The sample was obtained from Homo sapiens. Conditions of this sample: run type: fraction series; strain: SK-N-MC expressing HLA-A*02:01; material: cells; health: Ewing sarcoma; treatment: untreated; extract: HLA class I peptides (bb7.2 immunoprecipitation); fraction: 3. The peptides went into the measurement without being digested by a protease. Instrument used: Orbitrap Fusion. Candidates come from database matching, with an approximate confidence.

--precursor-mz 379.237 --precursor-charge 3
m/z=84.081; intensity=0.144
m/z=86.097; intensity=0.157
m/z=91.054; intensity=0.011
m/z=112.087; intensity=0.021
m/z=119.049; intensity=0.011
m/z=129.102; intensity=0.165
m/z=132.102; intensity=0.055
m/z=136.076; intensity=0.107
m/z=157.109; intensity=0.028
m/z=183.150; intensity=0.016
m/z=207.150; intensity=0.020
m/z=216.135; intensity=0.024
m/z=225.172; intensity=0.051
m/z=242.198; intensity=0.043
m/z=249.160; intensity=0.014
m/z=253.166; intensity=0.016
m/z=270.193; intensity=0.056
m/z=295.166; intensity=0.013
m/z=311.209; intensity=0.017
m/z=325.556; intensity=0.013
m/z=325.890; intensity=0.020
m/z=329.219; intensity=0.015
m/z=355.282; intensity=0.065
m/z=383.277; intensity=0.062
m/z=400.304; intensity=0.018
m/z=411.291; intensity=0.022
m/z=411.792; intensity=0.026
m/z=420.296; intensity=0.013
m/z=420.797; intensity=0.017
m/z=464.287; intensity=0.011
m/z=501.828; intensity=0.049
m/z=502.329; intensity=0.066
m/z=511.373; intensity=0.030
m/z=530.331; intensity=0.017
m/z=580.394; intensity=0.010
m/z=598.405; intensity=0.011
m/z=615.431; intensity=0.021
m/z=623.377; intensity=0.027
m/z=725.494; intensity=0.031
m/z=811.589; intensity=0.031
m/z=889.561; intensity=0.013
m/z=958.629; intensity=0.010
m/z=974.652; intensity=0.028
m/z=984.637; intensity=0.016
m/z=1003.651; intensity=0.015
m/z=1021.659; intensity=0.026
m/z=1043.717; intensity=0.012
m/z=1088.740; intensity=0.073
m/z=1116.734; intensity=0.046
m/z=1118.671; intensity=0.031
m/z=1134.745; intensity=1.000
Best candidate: KLNHLLERL
Estimated confidence: 0.85
Modifications: none | Chemical formula: C51H90N16O13 | Calculated monoisotopic mass: 1134.6873 Da | Share of listed intensity explained: 14% | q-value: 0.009 | Precursor neutral mass: 1134.689 Da
Explained peaks:
86.097 → Imm-L/I
84.081 → Imm-K-NH3
132.102 → y1
112.087 → Imm-R-NH3
530.331 → y4
Probable co-eluting peptide: RLLKSKLYL/3 at m/z 378.59, with b2 270.193, y2 295.166, b3 383.277, b4 511.373, b5 598.405, y5 623.377